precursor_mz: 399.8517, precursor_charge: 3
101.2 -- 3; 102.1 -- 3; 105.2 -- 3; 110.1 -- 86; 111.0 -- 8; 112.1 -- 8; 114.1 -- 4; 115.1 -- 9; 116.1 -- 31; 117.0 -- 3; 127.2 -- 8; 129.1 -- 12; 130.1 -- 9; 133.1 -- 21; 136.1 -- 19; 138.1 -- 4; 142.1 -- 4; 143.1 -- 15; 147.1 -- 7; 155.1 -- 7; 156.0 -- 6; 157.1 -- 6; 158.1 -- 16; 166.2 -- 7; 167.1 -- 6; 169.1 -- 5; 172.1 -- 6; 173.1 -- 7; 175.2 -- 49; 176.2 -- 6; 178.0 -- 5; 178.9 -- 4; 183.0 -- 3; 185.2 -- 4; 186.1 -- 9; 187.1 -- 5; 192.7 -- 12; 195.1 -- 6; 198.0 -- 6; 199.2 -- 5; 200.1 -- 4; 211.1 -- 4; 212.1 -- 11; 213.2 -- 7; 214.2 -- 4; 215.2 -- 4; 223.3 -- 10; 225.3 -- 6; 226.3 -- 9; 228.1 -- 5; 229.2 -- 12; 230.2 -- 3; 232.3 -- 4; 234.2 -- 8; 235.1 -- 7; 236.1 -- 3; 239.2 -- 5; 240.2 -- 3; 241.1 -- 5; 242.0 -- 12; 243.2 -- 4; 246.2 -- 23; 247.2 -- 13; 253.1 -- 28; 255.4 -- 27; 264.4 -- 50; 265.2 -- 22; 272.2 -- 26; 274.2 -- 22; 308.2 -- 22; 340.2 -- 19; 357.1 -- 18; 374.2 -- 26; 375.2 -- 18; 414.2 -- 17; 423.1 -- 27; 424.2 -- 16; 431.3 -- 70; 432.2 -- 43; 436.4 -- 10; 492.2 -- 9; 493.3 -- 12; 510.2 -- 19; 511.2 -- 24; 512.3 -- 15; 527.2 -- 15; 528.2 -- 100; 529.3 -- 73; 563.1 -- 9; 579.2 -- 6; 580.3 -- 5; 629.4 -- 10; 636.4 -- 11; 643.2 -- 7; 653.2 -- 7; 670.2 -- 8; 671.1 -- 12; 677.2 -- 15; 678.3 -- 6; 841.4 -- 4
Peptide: GLHDSC[Carbamidomethyl]PGQAR (0.99)
Elemental formula: C47H76N18O17S; Calculated mass: 1196.5357 Da; Error: -2.0 ppm; Measured neutral mass: 1196.533 Da; Stretches of unproven order: G1-H3
Interpreted peaks: 175.2 y1, 246.2 y2, 374.2 y3, 431.3 y4, 528.2 y5, 264.4 y5 2+, 308.2 b3, 212.1 b4 2+, 510.2 b5, 670.2 b6, 157.1 y1-H2O, 158.1 y1-NH3, 228.1 y2-H2O, 492.2 b5-H2O, 143.1 a2, 110.1 imm H

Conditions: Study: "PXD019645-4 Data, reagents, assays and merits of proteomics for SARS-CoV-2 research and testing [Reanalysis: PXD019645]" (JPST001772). Proteins were subjected to digestion with trypsin. The measurements were made on Orbitrap Fusion Lumos. Expect fragment mass errors of up to 0.5 m/z.